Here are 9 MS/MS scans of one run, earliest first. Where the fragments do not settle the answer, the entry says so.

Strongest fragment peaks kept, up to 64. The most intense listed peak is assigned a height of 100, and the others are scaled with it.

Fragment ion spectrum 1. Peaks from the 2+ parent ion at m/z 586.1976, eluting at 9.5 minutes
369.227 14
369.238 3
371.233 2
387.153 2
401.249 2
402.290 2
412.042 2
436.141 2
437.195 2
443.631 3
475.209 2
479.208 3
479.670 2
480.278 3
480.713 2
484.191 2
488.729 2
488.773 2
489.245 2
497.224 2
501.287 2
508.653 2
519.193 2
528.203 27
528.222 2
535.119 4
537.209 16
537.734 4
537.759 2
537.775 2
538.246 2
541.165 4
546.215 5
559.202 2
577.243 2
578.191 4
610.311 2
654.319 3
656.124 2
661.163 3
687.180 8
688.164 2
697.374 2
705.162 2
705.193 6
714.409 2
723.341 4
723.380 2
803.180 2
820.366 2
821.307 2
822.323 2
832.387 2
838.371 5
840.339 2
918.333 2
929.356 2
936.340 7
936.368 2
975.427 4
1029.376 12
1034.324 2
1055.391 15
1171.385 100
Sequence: HDS[+79.9663]DTS[+79.9663]PPR (90%) / HDS[+79.9663]DT[+79.9663]SPPR (5%)
The fragments leave the site open.
Calculated monoisotopic mass: 1170.3744 Da
Bonds covered: 3 of 8
From protein: BUD13 homolog (BUD13, Q9BRD0)
Neutral mass: 1170.381 Da
Stretches of unproven order: D2-D4, T5-S6, P7-R9
Peak labels (best match):
369.227: y3
1034.324: y8
535.119: b4
803.180: b6
519.193: y4-NH3
654.319: y6-H3PO4
821.307: y7-H3PO4
936.340: y8-H3PO4
508.653: y8-H2O^2
705.193: b6-H3PO4
537.209: precursor-H3PO4^2
1171.385: precursor

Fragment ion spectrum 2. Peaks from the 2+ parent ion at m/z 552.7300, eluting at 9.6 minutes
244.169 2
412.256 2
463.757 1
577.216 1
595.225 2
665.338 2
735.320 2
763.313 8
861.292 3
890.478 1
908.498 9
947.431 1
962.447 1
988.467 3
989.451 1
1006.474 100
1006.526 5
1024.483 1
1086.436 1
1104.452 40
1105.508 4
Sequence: S[+79.9663]RSTT[+79.9663]PAPK (40%) / S[+79.9663]RS[+79.9663]TTPAPK (15%) / SRS[+79.9663]TT[+79.9663]PAPK (10%) / S[+79.9663]RST[+79.9663]TPAPK (10%) / something unlisted (25%)
The fragments leave the site open.
Neutral mass: 1103.445 Da
Peak labels (best match):
244.169: y2
412.256: y4
861.292: b7
595.225: b5-H3PO4
763.313: b7-H3PO4
1104.452: precursor

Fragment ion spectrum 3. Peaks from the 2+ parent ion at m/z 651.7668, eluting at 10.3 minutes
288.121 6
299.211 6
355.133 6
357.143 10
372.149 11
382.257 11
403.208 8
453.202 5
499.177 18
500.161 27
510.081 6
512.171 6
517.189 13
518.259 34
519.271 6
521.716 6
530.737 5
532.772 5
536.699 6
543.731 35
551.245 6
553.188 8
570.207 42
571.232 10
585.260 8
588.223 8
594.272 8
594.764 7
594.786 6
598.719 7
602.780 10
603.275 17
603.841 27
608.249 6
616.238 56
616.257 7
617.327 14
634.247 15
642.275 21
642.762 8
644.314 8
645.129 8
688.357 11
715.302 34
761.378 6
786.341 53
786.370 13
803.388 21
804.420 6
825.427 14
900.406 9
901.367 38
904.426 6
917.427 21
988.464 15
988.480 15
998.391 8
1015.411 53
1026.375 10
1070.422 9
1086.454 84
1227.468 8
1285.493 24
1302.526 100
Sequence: SEANDAVNSS[+79.9663]TK (55%) / SEANDAVNSST[+79.9663]K (25%) / SEANDAVNS[+79.9663]STK (15%)
The fragments leave the site open.
From protein: Protein CASC3 (CASC3, O15234)
Neutral mass: 1301.519 Da
Peak labels (best match):
616.238: y5
715.302: y6
786.341: y7
901.367: y8
1015.411: y9
1086.454: y10
543.731: y10^2
608.249: y11^2
288.121: b3
517.189: b5
588.223: b6
518.259: y5-H3PO4
617.327: y6-H3PO4
688.357: y7-H3PO4
803.388: y8-H3PO4
917.427: y9-H3PO4
998.391: y9-NH3
988.464: y10-H3PO4
499.177: b5-H2O
500.161: b5-NH3
570.207: b6-H2O
602.780: precursor-H3PO4^2
642.762: precursor-H2O^2
1302.526: precursor
372.149: int ANDA

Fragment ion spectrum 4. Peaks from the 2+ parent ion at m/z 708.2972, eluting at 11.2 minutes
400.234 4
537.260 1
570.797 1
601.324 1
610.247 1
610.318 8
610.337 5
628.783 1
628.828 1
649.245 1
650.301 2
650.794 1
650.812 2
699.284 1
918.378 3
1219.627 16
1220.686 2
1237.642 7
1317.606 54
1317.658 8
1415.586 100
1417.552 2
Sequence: RHS[+79.9663]TSSLS[+79.9663]PQR (25%) / RHSTS[+79.9663]SLS[+79.9663]PQR (15%) / RHST[+79.9663]SSLS[+79.9663]PQR (10%) / something unlisted (50%)
The fragments leave the site open.
Neutral mass: 1414.580 Da
Peak labels (best match):
400.234: y3
649.245: b5
918.378: b8-H3PO4
699.284: precursor-H2O^2
1415.586: precursor

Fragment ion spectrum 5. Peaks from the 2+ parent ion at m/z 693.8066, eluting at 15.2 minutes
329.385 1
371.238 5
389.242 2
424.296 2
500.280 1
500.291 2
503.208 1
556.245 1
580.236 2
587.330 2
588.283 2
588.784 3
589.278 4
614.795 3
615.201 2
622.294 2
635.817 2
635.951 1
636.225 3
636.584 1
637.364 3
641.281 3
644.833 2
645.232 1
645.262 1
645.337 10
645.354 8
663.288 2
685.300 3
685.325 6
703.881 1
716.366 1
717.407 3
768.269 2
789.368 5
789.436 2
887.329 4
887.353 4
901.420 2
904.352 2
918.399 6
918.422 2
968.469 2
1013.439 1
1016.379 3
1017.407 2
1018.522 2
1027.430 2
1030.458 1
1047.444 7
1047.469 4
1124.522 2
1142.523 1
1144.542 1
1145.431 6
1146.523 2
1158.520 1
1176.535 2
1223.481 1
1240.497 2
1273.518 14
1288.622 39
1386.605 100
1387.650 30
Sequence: IKEESEDS[+79.9663]LEK (85%) / IKEES[+79.9663]EDSLEK (10%)
The fragments leave the site open.
Calculated monoisotopic mass: 1385.5963 Da
Bonds covered: 7 of 10
From protein: Teashirt homolog 1 (TSHZ1, Q6ZSZ6)
Neutral mass: 1385.599 Da
Stretches of unproven order: S5-D7, L9-E10
Peak labels (best match):
389.242: y3
556.245: y4
887.329: y7
1016.379: y8
1145.431: y9
1273.518: y10
500.280: b4
1240.497: b10
789.368: y7-H3PO4
918.399: y8-H3PO4
1047.444: y9-H3PO4
588.283: y10-H3PO4^2
1142.523: b10-H3PO4
1223.481: b10-NH3
685.300: precursor-NH3^2
1386.605: precursor
588.784: y10-H3PO4^2 M+1

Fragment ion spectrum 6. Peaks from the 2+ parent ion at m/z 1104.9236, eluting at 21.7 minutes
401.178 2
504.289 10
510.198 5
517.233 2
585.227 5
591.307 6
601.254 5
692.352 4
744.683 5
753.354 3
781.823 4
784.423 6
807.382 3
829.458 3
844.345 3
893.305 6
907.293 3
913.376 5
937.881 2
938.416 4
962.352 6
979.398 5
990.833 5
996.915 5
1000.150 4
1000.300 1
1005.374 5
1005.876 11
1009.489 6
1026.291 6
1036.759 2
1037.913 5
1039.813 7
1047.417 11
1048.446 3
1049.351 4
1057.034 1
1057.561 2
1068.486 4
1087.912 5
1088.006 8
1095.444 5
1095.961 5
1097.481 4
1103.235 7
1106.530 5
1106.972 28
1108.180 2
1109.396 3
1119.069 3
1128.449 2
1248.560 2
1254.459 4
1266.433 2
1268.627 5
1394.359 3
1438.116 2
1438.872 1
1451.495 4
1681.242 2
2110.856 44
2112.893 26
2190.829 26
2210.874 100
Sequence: AQSNGSGNGSDS[+79.9663]EMDTSSLER (50%) / AQSNGSGNGS[+79.9663]DSEMDTSSLER (35%) / something unlisted (15%)
The fragments leave the site open.
From protein: Rho GTPase-activating protein 35 (ARHGAP35, Q9NRY4)
Neutral mass: 2207.833 Da
Peak labels (best match):
591.307: y5
692.352: y6
807.382: y7
938.416: y8
1005.374: y19^2
401.178: b4
585.227: b7-NH3

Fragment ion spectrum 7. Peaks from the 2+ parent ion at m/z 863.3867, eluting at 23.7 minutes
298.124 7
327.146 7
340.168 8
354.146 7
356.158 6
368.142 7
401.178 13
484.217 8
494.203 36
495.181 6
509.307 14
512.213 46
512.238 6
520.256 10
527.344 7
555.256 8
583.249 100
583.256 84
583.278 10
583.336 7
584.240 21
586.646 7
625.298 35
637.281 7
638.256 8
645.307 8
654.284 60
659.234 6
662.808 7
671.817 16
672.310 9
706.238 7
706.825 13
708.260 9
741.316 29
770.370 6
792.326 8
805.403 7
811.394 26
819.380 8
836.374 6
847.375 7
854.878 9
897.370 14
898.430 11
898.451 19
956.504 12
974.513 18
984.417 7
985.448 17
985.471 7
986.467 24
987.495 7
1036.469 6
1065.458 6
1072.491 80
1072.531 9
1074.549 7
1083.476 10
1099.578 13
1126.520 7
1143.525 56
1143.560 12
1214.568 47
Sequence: [-17.0265]-QGQSQAASSSSVTS[+79.9663]PIK (90%) / [-17.0265]-QGQSQAASSSSVT[+79.9663]SPIK (10%)
The fragments leave the site open.
Calculated monoisotopic mass: 1724.7618 Da
Bonds covered: 8 of 16
From protein: Cyclin-T2 (CCNT2, O60583)
Neutral mass: 1724.759 Da
Stretches of unproven order: Q1-S4, S11-V12, T13-K17
Peak labels (best match):
625.298: y5
811.394: y7
898.430: y8
985.471: y9
1072.491: y10
1143.525: y11
1214.568: y12
671.817: y13^2
512.213: b5
583.249: b6
654.284: b7
741.316: b8
974.513: y10-H3PO4
1126.520: y11-NH3
662.808: y13-H2O^2
706.825: y14-NH3^2
494.203: b5-H2O
495.181: b5-NH3
897.370: b10-H2O
984.417: b11-H2O
1083.476: b12-H2O
484.217: a5
555.256: a6
854.878: precursor-NH3^2
401.178: int GQSQ

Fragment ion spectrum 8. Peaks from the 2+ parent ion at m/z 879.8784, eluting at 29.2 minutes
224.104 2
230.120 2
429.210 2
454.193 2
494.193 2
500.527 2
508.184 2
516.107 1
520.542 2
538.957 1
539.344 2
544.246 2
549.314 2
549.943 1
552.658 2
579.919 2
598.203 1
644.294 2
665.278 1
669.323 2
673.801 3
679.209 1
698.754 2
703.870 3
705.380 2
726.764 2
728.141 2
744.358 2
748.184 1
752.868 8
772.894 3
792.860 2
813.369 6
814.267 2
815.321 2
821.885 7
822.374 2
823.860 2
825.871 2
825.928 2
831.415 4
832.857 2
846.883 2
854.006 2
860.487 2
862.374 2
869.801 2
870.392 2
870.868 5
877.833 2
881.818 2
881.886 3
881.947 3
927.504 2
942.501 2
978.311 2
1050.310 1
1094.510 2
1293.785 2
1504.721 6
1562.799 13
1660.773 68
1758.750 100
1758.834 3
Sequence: SS[+79.9663]PAELS[+79.9663]SSSQHLLR (35%) / S[+79.9663]SPAELS[+79.9663]SSSQHLLR (35%) / something unlisted (30%)
The fragments leave the site open.
Neutral mass: 1757.742 Da
Peak labels (best match):
927.504: y8
1094.510: y9
1504.721: y13
752.868: y13^2
703.870: y13-H3PO4^2
744.358: y13-NH3^2
454.193: b5-H3PO4
870.868: precursor-H2O^2
1758.750: precursor

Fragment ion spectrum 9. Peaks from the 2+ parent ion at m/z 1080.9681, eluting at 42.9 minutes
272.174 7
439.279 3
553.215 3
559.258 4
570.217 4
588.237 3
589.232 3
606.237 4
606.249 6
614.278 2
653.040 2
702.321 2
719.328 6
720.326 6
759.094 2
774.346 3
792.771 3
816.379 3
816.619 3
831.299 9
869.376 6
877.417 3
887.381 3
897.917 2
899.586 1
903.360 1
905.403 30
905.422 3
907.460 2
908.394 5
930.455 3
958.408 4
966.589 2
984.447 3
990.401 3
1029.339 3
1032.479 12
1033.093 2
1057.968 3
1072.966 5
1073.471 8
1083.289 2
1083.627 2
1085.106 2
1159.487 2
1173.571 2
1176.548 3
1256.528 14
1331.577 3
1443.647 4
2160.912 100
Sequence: SSATSGDIWPGLSAYDNS[+79.9663]PR (90%)
Calculated monoisotopic mass: 2159.9161 Da
Bonds covered: 8 of 19
From protein: Bcl-2-associated transcription factor 1 (BCLAF1, Q9NYF8)
Neutral mass: 2159.922 Da
Stretches of unproven order: S1-A3, T4-D7, G11-A14, Y15-D16, N17-S18, P19-R20
Peak labels:
272.174: y2
553.215: y4
831.299: y6
1159.487: y10
1256.528: y11
958.408: y17^2
606.237: b7
719.328: b8
905.403: b9
588.237: b7-H2O
887.381: b9-H2O
984.447: b10-H2O

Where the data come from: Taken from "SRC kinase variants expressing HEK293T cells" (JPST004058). The sample was prepared from Homo sapiens. Recorded for this sample: strain: HEK293T; material: cell lysate; extract: TiO2 phosphopeptide enrichment. Enzyme used for proteolysis: trypsin.